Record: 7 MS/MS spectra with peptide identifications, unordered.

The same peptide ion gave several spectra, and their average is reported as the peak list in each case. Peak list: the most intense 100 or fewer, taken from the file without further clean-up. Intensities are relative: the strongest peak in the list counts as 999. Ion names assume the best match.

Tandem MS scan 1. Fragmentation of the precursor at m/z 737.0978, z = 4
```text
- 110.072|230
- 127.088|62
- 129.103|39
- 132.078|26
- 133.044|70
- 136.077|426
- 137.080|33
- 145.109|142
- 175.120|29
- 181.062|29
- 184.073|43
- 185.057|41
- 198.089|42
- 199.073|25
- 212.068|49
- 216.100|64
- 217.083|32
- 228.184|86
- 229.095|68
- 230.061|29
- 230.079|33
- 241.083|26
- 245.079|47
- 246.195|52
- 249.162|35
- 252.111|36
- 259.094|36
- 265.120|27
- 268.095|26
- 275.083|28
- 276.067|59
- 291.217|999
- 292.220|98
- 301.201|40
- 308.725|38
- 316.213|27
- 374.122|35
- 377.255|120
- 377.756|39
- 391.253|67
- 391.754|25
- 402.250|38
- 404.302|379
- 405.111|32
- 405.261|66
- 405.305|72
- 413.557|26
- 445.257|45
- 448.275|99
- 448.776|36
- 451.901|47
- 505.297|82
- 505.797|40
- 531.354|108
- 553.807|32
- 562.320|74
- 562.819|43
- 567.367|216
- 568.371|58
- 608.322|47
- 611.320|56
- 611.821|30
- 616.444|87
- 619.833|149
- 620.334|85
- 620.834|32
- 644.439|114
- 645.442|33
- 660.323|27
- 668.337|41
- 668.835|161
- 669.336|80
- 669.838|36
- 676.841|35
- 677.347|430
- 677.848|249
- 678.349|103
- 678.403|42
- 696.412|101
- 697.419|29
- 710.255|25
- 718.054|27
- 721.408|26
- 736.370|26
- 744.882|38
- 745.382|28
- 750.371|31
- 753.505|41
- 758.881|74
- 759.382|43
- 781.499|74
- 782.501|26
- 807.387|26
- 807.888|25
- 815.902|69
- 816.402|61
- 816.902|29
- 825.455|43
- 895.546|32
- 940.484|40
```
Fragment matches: {"110.072": "imm H", "133.044": "imm C(cam)", "136.077": "imm Y", "137.080": "imm Y iso1", "145.109": "whole tag", "198.089": "NT-H2O internal", "216.100": "NT internal", "217.083": "DE-CO internal", "229.095": "NN internal", "230.079": "ND internal", "241.083": "EE-H2O internal", "245.079": "DE internal", "252.111": "HN internal", "259.094": "EE internal", "275.083": "NC[Carbamidomethyl] internal", "276.067": "C[Carbamidomethyl]D internal", "291.217": "y1", "292.220": "y1 iso1", "374.122": "DEE internal", "391.253": "b4²⁺", "391.754": "b4²⁺ iso1", "404.302": "y2", "405.111": "C[Carbamidomethyl]DE internal", "405.305": "y2 iso1", "413.557": "b8³⁺", "448.275": "b5²⁺", "448.776": "b5²⁺ iso1", "451.901": "b9³⁺", "505.297": "b6²⁺", "505.797": "b6²⁺ iso1", "531.354": "b2", "553.807": "b7-NH3²⁺", "562.320": "b7²⁺", "562.819": "b7²⁺ iso1", "567.367": "y3", "568.371": "y3 iso1", "611.320": "b8-NH3²⁺", "611.821": "b8-NH3²⁺ iso1", "616.444": "a3", "619.833": "b8²⁺", "620.334": "b8²⁺ iso1", "620.834": "b8²⁺ iso2", "644.439": "b3", "645.442": "b3 iso1", "668.337": "b9-H2O²⁺", "668.835": "b9-NH3²⁺", "669.336": "b9-NH3²⁺ iso1", "669.838": "b9-NH3²⁺ iso2", "677.347": "b9²⁺", "677.848": "b9²⁺ iso1", "678.349": "b9²⁺ iso2", "678.403": "y4-H2O", "696.412": "y4", "697.419": "y4 iso1", "750.371": "b10-NH3²⁺", "753.505": "a4", "758.881": "b10²⁺", "759.382": "b10²⁺ iso1", "781.499": "b4", "782.501": "b4 iso1", "807.387": "b11-NH3²⁺", "807.888": "b11-NH3²⁺ iso1", "815.902": "b11²⁺", "816.402": "b11²⁺ iso1", "816.902": "b11²⁺ iso2", "825.455": "y5", "895.546": "b5", "940.484": "y6"}
Candidates, best first:
  [iTRAQ4plex]-K[iTRAQ4plex]NIHNNNDDYNTNC[Carbamidomethyl]DEEYIK[iTRAQ4plex] 99%

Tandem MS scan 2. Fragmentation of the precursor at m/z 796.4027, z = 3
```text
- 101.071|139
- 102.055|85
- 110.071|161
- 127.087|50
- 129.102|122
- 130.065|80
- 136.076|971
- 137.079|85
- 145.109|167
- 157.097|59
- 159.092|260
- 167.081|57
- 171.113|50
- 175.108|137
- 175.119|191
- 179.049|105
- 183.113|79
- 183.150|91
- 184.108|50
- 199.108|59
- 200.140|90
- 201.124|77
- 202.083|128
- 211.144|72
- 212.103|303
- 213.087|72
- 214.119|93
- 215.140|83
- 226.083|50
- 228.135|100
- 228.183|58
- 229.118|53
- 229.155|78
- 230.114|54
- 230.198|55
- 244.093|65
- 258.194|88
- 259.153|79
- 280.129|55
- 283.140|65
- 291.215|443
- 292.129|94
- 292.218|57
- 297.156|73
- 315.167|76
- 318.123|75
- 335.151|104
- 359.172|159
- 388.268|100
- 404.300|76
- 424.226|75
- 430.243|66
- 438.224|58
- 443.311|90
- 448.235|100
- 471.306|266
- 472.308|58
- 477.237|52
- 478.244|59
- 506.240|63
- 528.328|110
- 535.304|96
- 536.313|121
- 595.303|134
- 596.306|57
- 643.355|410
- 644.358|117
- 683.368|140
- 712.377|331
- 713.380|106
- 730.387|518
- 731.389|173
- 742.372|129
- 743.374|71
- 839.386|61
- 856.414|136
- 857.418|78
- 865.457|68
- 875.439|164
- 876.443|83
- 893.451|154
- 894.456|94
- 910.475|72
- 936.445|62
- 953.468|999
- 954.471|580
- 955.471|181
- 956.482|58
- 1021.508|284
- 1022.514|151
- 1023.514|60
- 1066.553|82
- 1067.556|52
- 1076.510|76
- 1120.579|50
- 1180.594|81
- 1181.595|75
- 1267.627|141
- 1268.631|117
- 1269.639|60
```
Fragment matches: {"101.071": "imm Q", "129.102": "VG-CO internal", "136.076": "imm Y", "137.079": "imm Y iso1", "145.109": "whole tag", "157.097": "VG internal", "175.119": "y1", "183.150": "LP-CO internal", "184.108": "PN-CO internal", "200.140": "QV-CO internal", "202.083": "SN internal", "211.144": "LP internal", "212.103": "PN internal", "214.119": "NV internal", "228.135": "QV internal", "230.198": "a1", "258.194": "b1", "292.129": "YQ internal", "297.156": "QVS-H2O internal", "315.167": "QVS internal", "318.123": "y2-NH3", "335.151": "y2", "359.172": "PNF internal", "443.311": "a3", "448.235": "y3", "471.306": "b3", "472.308": "b3 iso1", "477.237": "y7²⁺", "506.240": "PNFF internal", "528.328": "b4", "595.303": "y4", "596.306": "y4 iso1", "643.355": "b5", "644.358": "b5 iso1", "712.377": "b6-H2O", "713.380": "b6-H2O iso1", "730.387": "b6", "731.389": "b6 iso1", "742.372": "y5", "743.374": "y5 iso1", "839.386": "y6-NH3", "856.414": "y6", "857.418": "y6 iso1", "865.457": "a7", "875.439": "b7-H2O", "876.443": "b7-H2O iso1", "893.451": "b7", "894.456": "b7 iso1", "936.445": "y7-NH3", "953.468": "y7", "954.471": "y7 iso1", "955.471": "y7 iso2", "956.482": "y7 iso3", "1021.508": "b8", "1022.514": "b8 iso1", "1023.514": "b8 iso2", "1066.553": "y8", "1067.556": "y8 iso1", "1120.579": "b9", "1180.594": "y9", "1181.595": "y9 iso1", "1267.627": "y10", "1268.631": "y10 iso1", "1269.639": "y10 iso2"}
Candidates, best first:
  [iTRAQ4plex]-INVGDSYQVSNLPNFFLC[Carbamidomethyl]R 99%

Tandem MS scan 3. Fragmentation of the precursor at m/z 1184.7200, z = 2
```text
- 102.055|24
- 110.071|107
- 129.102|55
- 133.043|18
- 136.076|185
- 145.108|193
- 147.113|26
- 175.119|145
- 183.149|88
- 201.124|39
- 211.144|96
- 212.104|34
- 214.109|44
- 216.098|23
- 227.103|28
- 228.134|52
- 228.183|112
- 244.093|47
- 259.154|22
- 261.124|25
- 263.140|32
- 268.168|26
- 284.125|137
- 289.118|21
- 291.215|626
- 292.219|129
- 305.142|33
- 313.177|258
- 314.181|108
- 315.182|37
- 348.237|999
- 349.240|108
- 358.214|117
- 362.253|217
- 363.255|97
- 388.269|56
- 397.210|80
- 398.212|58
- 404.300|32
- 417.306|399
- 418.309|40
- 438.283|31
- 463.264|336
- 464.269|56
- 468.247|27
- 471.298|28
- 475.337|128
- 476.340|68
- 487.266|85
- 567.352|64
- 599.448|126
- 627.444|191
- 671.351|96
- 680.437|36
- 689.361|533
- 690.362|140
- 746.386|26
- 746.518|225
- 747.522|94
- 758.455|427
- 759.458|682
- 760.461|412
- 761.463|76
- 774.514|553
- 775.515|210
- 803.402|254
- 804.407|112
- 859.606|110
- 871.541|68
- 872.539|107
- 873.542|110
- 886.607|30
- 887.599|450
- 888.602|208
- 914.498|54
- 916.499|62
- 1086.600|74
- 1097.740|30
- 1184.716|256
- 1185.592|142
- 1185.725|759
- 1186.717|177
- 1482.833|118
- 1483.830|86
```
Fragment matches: {"102.055": "imm E", "145.108": "whole tag", "291.215": "y1", "292.219": "y1 iso1", "348.237": "y2", "349.240": "y2 iso1", "358.214": "PLF internal", "417.306": "b1", "418.309": "b1 iso1", "471.298": "PLFI internal", "567.352": "PISVGL internal", "599.448": "a3", "627.444": "b3", "671.351": "y5-NH3", "746.518": "a4", "747.522": "a4 iso1", "774.514": "b4", "775.515": "b4 iso1", "859.606": "a5", "887.599": "b5", "888.602": "b5 iso1", "1097.740": "b7", "1184.716": "p²⁺"}
Candidates, best first:
  [iTRAQ4plex]-K[iTRAQ4plex]PLFIPISVGLINPENGK[iTRAQ4plex] 90%

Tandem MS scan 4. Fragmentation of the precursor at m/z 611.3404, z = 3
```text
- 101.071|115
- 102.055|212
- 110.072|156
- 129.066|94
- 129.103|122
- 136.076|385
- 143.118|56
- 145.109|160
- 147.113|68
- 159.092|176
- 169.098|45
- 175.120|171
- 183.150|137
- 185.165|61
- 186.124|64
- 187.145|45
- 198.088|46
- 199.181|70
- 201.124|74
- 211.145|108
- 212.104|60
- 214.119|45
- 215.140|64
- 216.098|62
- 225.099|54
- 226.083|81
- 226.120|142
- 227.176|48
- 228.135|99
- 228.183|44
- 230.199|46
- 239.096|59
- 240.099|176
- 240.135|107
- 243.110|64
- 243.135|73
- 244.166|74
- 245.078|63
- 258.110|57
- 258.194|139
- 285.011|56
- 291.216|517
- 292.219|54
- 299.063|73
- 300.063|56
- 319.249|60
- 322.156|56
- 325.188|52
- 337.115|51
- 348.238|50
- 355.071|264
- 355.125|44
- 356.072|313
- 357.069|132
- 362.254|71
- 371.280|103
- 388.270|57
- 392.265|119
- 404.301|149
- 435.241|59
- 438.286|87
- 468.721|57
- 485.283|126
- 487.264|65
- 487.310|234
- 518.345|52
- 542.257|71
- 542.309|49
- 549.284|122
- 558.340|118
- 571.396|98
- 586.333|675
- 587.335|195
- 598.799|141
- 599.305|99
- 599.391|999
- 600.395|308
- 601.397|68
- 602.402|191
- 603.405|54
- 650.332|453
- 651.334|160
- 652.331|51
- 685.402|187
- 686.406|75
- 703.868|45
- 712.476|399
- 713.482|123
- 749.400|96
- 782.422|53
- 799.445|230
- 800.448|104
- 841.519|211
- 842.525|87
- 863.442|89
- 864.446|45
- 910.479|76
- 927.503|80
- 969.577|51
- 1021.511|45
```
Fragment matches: {"101.071": "imm Q", "102.055": "imm E", "145.109": "whole tag", "175.120": "y1", "230.199": "a1", "258.194": "b1", "322.156": "y2", "371.280": "b2", "435.241": "y3", "485.283": "y4-CH4SO", "549.284": "y4", "571.396": "a4", "586.333": "y5-CH4SO", "587.335": "y5-CH4SO iso1", "599.391": "b4", "600.395": "b4 iso1", "601.397": "b4 iso2", "650.332": "y5", "651.334": "y5 iso1", "652.331": "y5 iso2", "685.402": "y6-CH4SO", "686.406": "y6-CH4SO iso1", "712.476": "b5", "713.482": "b5 iso1", "749.400": "y6", "799.445": "y7-CH4SO", "800.448": "y7-CH4SO iso1", "841.519": "b6", "842.525": "b6 iso1", "863.442": "y7", "864.446": "y7 iso1", "927.503": "y8-CH4SO", "969.577": "b7"}
Candidates, best first:
  [iTRAQ4plex]-LIDLLEQNVTNLM[Oxidation]R 99%

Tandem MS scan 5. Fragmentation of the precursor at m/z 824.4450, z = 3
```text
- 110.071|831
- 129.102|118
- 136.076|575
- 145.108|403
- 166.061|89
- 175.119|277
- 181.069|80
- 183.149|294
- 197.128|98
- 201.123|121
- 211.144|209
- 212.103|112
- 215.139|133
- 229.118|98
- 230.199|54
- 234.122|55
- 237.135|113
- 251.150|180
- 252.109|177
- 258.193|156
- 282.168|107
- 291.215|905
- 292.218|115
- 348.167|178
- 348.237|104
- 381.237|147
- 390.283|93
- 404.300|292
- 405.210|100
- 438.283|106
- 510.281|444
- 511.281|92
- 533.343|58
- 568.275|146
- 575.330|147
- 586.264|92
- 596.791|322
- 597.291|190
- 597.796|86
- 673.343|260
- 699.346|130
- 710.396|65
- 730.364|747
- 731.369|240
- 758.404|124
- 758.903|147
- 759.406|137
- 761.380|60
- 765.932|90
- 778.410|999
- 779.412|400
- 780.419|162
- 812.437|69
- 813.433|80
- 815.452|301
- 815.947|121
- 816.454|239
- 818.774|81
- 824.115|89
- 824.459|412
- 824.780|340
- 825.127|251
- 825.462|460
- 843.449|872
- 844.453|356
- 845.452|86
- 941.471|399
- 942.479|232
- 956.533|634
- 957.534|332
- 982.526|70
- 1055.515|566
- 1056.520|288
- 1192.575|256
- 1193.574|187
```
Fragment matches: {"110.071": "imm H", "136.076": "imm Y", "145.108": "whole tag", "175.119": "y1", "183.149": "LP-CO internal", "201.123": "VE-CO internal", "211.144": "LP internal", "229.118": "VE internal", "251.150": "LH internal", "252.109": "HN internal", "282.168": "b1", "381.237": "b2", "405.210": "y3", "510.281": "b3", "511.281": "b3 iso1", "568.275": "y4", "575.330": "PLLHN internal", "596.791": "y9²⁺", "597.291": "y9²⁺ iso1", "597.796": "y9²⁺ iso2", "673.343": "b4", "730.364": "b5", "731.369": "b5 iso1", "758.404": "y12²⁺", "758.903": "y12²⁺ iso1", "759.406": "y12²⁺ iso2", "761.380": "y6-NH3", "765.932": "b12²⁺", "778.410": "y6", "779.412": "y6 iso1", "780.419": "y6 iso2", "815.452": "a6", "816.454": "a6 iso1", "818.774": "p-NH3³⁺", "843.449": "b6", "844.453": "b6 iso1", "845.452": "b6 iso2", "941.471": "y7", "942.479": "y7 iso1", "956.533": "b7", "957.534": "b7 iso1", "1055.515": "y8", "1056.520": "y8 iso1", "1192.575": "y9", "1193.574": "y9 iso1"}
Candidates, best first:
  [iTRAQ4plex]-HVEYGILPLLHNYPLYTER 99%

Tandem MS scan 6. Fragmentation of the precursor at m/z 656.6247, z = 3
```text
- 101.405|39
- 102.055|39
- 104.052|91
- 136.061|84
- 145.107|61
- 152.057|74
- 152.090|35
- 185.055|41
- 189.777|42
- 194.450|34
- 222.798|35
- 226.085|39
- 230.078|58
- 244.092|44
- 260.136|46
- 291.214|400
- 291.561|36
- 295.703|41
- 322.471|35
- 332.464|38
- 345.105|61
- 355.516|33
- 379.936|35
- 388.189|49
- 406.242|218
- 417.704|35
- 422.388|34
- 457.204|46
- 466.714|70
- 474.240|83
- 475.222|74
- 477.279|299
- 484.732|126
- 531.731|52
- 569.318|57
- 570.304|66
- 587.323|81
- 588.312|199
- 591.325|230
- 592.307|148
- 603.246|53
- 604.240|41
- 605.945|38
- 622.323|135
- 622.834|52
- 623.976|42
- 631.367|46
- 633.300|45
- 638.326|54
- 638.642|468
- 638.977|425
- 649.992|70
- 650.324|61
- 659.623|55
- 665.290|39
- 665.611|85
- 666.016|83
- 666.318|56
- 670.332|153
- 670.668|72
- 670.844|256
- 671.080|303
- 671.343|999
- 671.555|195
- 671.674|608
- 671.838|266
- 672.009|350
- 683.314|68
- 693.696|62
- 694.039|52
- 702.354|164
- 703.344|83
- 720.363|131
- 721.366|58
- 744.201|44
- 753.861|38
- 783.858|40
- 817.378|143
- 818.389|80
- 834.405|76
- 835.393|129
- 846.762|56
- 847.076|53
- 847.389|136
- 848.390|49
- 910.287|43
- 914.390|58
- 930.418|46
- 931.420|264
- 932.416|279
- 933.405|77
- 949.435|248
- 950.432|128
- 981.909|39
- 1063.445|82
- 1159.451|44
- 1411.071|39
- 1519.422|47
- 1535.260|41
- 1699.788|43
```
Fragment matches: {"102.055": "imm E", "145.107": "whole tag", "291.214": "y1", "388.189": "b3²⁺", "466.714": "y7-NH3²⁺", "475.222": "y7²⁺", "623.976": "p-H3PO4³⁺", "817.378": "y6-H2O", "818.389": "y6-H2O iso1", "835.393": "y6", "931.420": "y7-H2O", "932.416": "y7-NH3", "933.405": "y7-NH3 iso1", "949.435": "y7", "950.432": "y7 iso1"}
Candidates, best first:
  [iTRAQ4plex]-K[iTRAQ4plex]Y[Phospho]DDENGDEENK[iTRAQ4plex] 90%

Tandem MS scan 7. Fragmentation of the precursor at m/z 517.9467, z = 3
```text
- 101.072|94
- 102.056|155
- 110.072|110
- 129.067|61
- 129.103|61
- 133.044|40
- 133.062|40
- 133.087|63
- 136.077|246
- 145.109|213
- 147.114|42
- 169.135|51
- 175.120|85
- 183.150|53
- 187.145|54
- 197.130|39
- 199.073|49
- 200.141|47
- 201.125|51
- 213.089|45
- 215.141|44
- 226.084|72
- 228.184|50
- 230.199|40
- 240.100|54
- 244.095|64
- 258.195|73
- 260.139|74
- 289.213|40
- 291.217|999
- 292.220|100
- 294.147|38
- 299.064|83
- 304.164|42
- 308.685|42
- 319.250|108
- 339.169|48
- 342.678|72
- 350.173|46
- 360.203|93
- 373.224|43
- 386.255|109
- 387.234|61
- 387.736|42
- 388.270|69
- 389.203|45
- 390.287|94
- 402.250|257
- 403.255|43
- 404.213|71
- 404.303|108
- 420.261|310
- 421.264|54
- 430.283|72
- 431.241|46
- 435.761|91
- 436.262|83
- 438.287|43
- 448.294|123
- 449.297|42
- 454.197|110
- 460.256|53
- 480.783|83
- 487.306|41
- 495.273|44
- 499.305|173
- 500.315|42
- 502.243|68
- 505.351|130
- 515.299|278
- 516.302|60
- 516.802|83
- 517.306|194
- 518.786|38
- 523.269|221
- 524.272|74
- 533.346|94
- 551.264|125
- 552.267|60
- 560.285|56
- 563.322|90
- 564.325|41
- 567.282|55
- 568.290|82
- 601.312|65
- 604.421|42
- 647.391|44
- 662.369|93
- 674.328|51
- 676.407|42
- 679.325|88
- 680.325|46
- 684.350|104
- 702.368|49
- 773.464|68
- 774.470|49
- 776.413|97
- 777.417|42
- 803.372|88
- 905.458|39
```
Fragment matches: {"101.072": "imm Q", "102.056": "imm E", "145.109": "whole tag", "230.199": "a1", "258.195": "b1", "291.217": "y1", "292.220": "y1 iso1", "386.255": "b2", "402.250": "y2-H2O", "403.255": "y2-H2O iso1", "420.261": "y2", "421.264": "y2 iso1", "487.306": "a3", "515.299": "b3", "516.302": "b3 iso1", "533.346": "y3", "647.391": "y4", "662.369": "b4", "776.413": "b5", "777.417": "b5 iso1", "905.458": "b6"}
Candidates, best first:
  [iTRAQ4plex]-IQEFNENIEK[iTRAQ4plex] 99%

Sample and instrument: Origin (species): Plasmodium falciparum. Fragmentation was carried out by HCD.